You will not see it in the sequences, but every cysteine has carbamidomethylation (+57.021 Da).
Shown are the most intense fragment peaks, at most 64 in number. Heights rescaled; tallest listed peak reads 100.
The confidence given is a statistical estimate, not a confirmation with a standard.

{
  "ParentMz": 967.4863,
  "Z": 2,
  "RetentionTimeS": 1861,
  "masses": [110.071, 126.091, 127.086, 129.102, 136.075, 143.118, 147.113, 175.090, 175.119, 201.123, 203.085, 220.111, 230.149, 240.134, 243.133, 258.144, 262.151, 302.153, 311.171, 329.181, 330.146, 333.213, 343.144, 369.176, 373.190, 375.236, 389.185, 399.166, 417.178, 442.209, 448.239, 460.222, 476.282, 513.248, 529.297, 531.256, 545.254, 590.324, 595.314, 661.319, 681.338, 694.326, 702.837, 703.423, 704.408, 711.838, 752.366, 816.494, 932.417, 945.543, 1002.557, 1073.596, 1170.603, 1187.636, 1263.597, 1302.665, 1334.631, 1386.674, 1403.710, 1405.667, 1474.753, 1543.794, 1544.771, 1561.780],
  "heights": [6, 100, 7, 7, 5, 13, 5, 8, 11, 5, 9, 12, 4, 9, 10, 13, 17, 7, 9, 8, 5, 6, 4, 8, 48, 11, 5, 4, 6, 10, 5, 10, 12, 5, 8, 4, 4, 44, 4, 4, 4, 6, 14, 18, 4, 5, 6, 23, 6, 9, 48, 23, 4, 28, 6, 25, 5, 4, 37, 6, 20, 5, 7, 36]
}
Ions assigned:
K(ac)-17 immonium 126.091
K(ac) immonium 143.118
a2 175.090
y1 175.119
int. LS 201.123
b2 203.085
int. K(+42.01)S-28 230.149
int. K(+42.01)S-18 240.134
int. EL 243.133
int. K(+42.01)S 258.144
y2 262.151
int. MK(+42.01) 302.153
int. K(+42.01)SA-18 311.171
int. K(+42.01)SA 329.181
b3 373.190
y3 375.236
int. MK(+42.01)S 389.185
b4-18 442.209
b4 460.222
y4 476.282
b5-18 513.248
b5 531.256
y5 590.324
y7 816.494
b9 932.417
y8 945.543
y9 1002.557
y10 1073.596
y11-17 1170.603
y11 1187.636
y12 1302.665
y13-17 1386.674
y13 1403.710
y14 1474.753
y15 1561.780
Proposed peptide: AMK(+42.01)SATDNAGELINTLSR (high, 99%)
Mods: acetylation on K3; Mass error: +0.3 ppm; Intensity explained: 78%; Bonds covered: 15 of 17; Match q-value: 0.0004; From protein: ATP synthase gamma chain (atpG, Q9K4D4); Residues: 255-272; Organism: Streptomyces coelicolor; Neutral mass: 1932.958 Da; Residues the ladder does not order: A1-M2

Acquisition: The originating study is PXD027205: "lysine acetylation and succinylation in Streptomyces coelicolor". Sampled organism(s): Streptomyces coelicolor. Experimental condition: strain: M145; material: mycelium cells; medium: TSB with 50 mM glucose; time: log phase, 2 days. The enzyme used for digestion was trypsin. Fragment spectra were generated by HCD and measured on Q Exactive HF-X.